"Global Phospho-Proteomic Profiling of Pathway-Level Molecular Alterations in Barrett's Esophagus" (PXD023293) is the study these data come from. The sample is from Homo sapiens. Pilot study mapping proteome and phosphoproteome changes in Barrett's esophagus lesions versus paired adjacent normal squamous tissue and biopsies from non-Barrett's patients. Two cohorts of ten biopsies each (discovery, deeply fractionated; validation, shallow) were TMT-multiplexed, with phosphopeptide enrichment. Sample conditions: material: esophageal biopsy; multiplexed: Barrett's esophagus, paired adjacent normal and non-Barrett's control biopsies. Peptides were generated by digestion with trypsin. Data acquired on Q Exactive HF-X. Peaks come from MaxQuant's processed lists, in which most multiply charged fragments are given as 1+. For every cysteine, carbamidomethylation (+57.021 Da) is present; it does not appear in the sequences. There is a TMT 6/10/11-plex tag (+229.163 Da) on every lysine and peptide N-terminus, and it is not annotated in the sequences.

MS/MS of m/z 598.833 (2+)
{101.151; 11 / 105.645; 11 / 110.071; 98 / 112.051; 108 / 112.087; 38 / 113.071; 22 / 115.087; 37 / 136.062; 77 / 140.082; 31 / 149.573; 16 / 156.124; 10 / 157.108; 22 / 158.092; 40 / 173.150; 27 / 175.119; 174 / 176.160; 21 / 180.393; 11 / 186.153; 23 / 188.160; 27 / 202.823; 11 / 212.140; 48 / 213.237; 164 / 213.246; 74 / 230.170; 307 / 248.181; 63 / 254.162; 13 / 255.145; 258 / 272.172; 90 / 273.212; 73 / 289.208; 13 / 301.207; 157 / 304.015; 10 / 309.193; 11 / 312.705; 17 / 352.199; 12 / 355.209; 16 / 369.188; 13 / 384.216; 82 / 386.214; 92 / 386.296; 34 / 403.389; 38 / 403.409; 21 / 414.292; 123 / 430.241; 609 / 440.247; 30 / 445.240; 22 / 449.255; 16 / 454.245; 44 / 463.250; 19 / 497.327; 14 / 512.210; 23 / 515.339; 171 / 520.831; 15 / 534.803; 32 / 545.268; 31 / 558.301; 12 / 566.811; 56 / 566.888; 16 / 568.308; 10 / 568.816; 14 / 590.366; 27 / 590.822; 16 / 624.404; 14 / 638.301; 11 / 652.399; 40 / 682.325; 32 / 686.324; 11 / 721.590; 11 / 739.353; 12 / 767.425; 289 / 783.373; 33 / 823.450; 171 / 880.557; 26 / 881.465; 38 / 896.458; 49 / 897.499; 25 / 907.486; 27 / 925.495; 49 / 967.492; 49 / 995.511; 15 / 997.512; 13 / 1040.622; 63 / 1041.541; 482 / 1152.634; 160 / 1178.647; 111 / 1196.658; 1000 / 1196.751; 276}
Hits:
  ALTHN[Deamidated]GTPR, confident, 99%
PTMs: deamidation on N5
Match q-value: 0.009
Explained peaks: y1+ 175.119, y2+ 272.172, y4+ 430.241, y5+ 545.268, y6+ 682.325, y7+ 783.373, y8+ 896.458, b1+ 301.207, b2+ 414.292, b3+ 515.339, b4+ 652.399, b5+ 767.425, b5++ 384.216, b7+ 925.495, b7++ 463.250, y1-H2O+ 157.108, y1-NH3+ 158.092, y2-H2O+ 254.162, y2-NH3+ 255.145, y3-H2O+ 355.209, b3-H2O+ 497.327, b7-H2O+ 907.486, b7-H2O++ 454.245, a1+ 273.212, a2+ 386.296, a4+ 624.404, a7+ 897.499, p+ 1196.658, int. LTH 352.199, imm. H 110.071, imm. R-NH3 112.087, whole tag 230.170